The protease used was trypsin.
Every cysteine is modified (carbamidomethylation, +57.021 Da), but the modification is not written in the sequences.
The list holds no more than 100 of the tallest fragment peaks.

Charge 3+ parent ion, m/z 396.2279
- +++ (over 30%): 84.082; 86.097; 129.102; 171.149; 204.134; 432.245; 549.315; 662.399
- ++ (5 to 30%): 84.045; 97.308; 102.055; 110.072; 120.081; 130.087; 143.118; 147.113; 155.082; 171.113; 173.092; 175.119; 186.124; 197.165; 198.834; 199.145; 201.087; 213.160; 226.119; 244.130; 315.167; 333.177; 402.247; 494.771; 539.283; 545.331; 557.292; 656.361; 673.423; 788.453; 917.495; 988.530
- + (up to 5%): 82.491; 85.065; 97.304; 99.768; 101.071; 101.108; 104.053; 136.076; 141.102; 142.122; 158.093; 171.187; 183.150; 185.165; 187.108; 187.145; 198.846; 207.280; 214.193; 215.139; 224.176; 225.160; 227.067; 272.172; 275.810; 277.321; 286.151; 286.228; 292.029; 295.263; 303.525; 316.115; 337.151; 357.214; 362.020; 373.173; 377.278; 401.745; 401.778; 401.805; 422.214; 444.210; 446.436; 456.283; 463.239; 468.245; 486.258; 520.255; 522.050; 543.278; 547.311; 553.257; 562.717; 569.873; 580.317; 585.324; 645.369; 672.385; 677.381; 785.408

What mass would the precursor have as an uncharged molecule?
1185.662 Da. Working: subtract the proton mass 1.00728 from the m/z, then multiply by 3.

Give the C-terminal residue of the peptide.
Lysine (K)

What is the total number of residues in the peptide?
Its length is 11 residues.

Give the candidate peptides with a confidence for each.
VVAEDKIVEGK (prob. 0.99)

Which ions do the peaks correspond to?
imm E-18 (84.05); imm K-17 (84.08); imm L/I (86.10); imm K (101.11); imm E (102.06); y1-18 (129.10); y1-17 (130.09); y1 (147.11); a2 (171.15); y2-18 (186.12); y2-17 (187.11); b2 (199.15); y2 (204.13); y3-18 (315.17); AED internal (316.12); y3 (333.18); DKI internal (357.21); EDK internal (373.17); y4 (432.25); AEDK internal (444.21); DKIV internal (456.28); y9-17(2+) (486.26); y9(2+) (494.77); y5 (545.33); y6 (673.42); y7 (788.45); y8 (917.50); y9 (988.53)

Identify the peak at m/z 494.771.
At m/z 494.771: y9(2+), corresponding to the last 9 residues (AEDKIVEGK), charge 2+.

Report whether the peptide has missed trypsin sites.
1 missed, following K6.